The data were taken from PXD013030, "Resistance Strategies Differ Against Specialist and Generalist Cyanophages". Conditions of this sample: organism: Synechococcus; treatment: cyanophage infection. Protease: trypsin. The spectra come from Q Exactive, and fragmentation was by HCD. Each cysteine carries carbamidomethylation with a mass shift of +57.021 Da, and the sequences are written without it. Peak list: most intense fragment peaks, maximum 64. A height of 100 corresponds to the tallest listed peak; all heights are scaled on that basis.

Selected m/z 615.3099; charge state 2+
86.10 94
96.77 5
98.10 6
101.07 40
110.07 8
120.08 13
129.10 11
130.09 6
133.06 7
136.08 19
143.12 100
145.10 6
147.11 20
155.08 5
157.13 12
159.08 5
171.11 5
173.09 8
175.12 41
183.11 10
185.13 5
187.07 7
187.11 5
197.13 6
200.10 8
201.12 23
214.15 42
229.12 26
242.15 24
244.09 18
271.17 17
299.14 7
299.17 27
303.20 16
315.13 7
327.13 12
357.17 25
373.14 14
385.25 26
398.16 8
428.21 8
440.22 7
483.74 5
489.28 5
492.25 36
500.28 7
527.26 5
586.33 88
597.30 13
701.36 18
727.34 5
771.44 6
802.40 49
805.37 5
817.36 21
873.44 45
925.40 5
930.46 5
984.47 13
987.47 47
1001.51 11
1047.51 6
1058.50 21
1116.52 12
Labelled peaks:
m/z 86.10: imm. L/I
m/z 101.07: imm. Q
m/z 129.10: y1-H2O
m/z 130.09: y1-NH3
m/z 145.10: AT-CO internal
m/z 147.11: y1
m/z 155.08: AT-H2O internal
m/z 173.09: AT internal
m/z 200.10: QA internal
m/z 201.12: a2
m/z 229.12: b2
m/z 244.09: DQ internal
m/z 303.20: y3
m/z 315.13: DQA internal
m/z 357.17: b3
m/z 428.21: b4
m/z 489.28: y4
m/z 492.25: y9-H2O++
m/z 586.33: y5
m/z 701.36: y6
m/z 802.40: y7
m/z 873.44: y8
m/z 984.47: y9-NH3
m/z 1001.51: y9
m/z 1116.52: y10
Leading candidate: LDQATDPWGVK
Probability correct: 99%
Alternatives: nothing close
Mods: none
Molecular formula: C55H84N14O18
Precursor mass error: -2.9 ppm
Share of listed intensity explained: 50%
Bond coverage: 9 of 10
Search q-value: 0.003
Observed mass: 1228.605 Da
Cleavage: one end was not made by the enzyme
Residues the ladder does not order: G9-V10